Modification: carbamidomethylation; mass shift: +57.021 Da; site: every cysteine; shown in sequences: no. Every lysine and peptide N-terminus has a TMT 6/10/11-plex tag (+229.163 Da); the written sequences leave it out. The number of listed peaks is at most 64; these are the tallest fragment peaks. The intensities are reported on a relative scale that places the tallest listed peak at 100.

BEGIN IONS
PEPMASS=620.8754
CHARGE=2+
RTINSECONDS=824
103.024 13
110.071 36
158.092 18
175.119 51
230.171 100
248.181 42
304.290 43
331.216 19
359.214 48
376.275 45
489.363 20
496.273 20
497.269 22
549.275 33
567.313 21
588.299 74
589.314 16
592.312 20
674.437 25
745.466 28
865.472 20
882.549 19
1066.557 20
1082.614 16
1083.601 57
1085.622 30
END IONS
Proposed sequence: EHANALK (confident)
Elemental formula: C49[13C]8H95N13[15N]2O15 | Monoisotopic mass: 1239.7341 Da | Backbone bonds with an ion: 5 of 6 | Observed mass: 1239.736 Da | Residues the ladder does not order: N4-A5
Marked peaks: whole tag (230.171) | b1 (359.214) | y1 (376.275) | H immonium (110.071) | y5 (745.466) | y4 (674.437) | b3 (567.313) | b6 (865.472) | y2 (489.363) | b2 (496.273) | a1 (331.216) | y6 (882.549)

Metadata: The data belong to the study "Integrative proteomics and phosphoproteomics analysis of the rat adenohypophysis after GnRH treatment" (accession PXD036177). The sample analysed here came from Rattus norvegicus. Sample conditions: material: adenohypophysis; multiplexed conditions: negative control and GnRH (gonadorelin) treated. Proteins were digested with trypsin. The spectra come from Q Exactive HF, and fragmentation was by HCD.